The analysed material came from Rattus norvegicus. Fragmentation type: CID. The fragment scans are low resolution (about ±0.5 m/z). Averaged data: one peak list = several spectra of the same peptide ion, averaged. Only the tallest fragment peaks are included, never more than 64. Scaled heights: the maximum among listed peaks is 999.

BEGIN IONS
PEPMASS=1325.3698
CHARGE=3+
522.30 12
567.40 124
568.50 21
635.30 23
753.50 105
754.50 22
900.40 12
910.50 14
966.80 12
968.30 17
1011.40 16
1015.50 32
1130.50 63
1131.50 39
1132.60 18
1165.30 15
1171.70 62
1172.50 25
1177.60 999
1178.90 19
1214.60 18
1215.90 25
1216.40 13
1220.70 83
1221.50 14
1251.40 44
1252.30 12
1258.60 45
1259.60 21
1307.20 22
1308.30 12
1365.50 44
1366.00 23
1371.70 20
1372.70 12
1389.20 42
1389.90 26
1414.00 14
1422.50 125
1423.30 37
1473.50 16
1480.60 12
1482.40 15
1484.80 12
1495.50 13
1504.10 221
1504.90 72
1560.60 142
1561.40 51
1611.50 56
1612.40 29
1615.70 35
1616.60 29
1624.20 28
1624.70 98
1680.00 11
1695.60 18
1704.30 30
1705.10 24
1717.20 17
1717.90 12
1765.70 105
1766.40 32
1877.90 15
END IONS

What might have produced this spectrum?
WEEPGQQLYNVEATSYALLALLLLKDFDSVPPVVR
Confidence in the match: 99%

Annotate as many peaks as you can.
y5 (567.40); y5 13C (568.50); y7 (753.50); y7 13C (754.50); y9 (1015.50); y10 (1130.50); y32^3 (1177.60); y22^2 (1215.90); y33^3 (1220.70); y23^2 (1251.40); y11 (1258.60); y11 13C (1259.60); y25^2 (1365.50); y12 (1371.70); y12 13C (1372.70); y26^2 (1422.50); y27^2 (1504.10); y28^2 (1560.60); b28^2 (1611.50); y29^2 (1624.70); b30^2 (1704.30); y32^2 (1765.70)

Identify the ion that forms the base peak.
At m/z 1177.60 the ion is y32^3, which denotes the last 32 residues (PGQQLYNVEATSYALLALLLLKDFDSVPPVVR), charge 3+.

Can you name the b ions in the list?
b28 and b30.

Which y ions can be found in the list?
y5, y7, y9, y10, y11, y12, y22, y23, y25, y26, y27, y28, y29, y32 and y33.

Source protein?
Complement C3 (C3, P01026), residues 1220 to 1254.